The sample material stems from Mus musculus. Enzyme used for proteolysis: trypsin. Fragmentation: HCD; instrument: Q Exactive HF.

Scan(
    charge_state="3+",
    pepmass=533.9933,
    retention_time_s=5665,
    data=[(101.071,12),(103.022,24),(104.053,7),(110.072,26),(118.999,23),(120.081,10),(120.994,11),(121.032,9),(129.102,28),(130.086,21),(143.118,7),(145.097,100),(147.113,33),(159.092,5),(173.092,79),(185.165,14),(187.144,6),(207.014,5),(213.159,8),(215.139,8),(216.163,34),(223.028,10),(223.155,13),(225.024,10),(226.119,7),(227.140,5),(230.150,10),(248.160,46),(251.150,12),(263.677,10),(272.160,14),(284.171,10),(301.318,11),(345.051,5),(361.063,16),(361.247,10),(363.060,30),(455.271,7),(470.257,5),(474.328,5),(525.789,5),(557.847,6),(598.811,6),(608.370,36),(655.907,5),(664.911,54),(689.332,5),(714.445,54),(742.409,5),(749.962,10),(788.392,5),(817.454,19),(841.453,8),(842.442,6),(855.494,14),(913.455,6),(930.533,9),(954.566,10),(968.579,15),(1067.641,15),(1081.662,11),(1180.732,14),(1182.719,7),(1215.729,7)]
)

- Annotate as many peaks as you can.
  y1 +K = 147.11 | y2 +T = 248.16 | y3 +I = 361.25 | y4 +I = 474.33 | y9++ = 557.85 | y10 +T = 1215.73 | y10++ = 608.37 | y11++ +L = 664.91 | y12++ +V = 714.45 | y13++ +A = 749.96 | b2 +TA = 173.09 | b3 +V = 272.16 | y1-H2O = 129.10 | y1-NH3 = 130.09 | y2-H2O = 230.15 | y11-H2O++ = 655.91 | a2 = 145.10 | int VL-CO = 185.17 | int LT-CO = 187.14 | int VL = 213.16 | int LT = 215.14

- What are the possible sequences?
  TAVLTLIREEIITK (prob. 0.99)

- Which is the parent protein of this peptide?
  Transforming acidic coiled-coil-containing protein 1 (Tacc1, Q6Y685), residues 573 to 586.

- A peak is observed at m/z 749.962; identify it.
  For m/z 749.962, the assignment is y13++: the last 13 residues (AVLTLIREEIITK), charge 2+.

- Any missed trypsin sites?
  The count is 1, after R8.

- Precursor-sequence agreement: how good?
  m/z (calc) = 533.9942; error = -1.6 ppm.